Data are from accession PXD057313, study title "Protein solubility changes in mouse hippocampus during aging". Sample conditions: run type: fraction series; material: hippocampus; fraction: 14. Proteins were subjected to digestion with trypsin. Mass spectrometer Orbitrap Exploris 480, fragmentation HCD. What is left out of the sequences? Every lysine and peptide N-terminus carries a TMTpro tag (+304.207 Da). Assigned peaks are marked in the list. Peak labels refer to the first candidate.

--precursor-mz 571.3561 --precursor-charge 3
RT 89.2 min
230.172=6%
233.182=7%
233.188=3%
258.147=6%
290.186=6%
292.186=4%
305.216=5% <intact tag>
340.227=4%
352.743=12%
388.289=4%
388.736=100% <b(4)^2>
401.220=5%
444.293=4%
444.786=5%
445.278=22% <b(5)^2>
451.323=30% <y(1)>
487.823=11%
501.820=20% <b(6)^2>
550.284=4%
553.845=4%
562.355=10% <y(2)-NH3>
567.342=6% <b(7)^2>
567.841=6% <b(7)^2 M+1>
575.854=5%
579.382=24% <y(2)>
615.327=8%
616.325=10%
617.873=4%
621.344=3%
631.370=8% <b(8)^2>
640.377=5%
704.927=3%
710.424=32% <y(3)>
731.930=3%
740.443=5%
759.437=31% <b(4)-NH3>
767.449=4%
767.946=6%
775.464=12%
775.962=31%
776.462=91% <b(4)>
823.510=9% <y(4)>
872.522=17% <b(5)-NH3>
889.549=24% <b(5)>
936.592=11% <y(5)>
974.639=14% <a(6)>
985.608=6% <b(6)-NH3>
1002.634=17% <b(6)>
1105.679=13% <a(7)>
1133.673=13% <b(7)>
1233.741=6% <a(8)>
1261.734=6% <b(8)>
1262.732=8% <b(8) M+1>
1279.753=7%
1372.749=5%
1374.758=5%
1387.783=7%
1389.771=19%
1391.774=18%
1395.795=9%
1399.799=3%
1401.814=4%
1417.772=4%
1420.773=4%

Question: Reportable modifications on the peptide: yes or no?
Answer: No, none to report.

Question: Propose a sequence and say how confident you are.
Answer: {"RVTDIIMQK": "99%"}